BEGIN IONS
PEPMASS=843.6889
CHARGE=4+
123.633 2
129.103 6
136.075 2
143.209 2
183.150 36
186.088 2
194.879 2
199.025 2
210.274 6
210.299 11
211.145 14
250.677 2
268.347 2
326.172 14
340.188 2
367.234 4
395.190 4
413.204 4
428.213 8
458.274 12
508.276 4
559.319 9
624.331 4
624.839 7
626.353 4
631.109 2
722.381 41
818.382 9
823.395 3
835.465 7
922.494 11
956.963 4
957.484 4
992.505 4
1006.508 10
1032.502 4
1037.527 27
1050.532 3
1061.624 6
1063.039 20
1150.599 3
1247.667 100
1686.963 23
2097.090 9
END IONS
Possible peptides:
  NASFSNRSKLAAAYGIANYSGTQAQNLALLEK (confidence 60%)
  none of these (confidence 40%)
Precursor neutral mass: 3370.726 Da
Fragment assignments: 1063.04 is y20(2+), 186.09 is b2, 992.51 is b9, 1247.67 is b12, 624.33 is b12(2+), 957.48 is b28(3+), 129.10 is y1-H2O, 136.08 is Imm-Y

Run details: The sample originates from Bacillus subtilis subsp. subtilis str. 168. Experimental condition: strain: 168. Digestion enzyme: trypsin. Acquired on Q Exactive.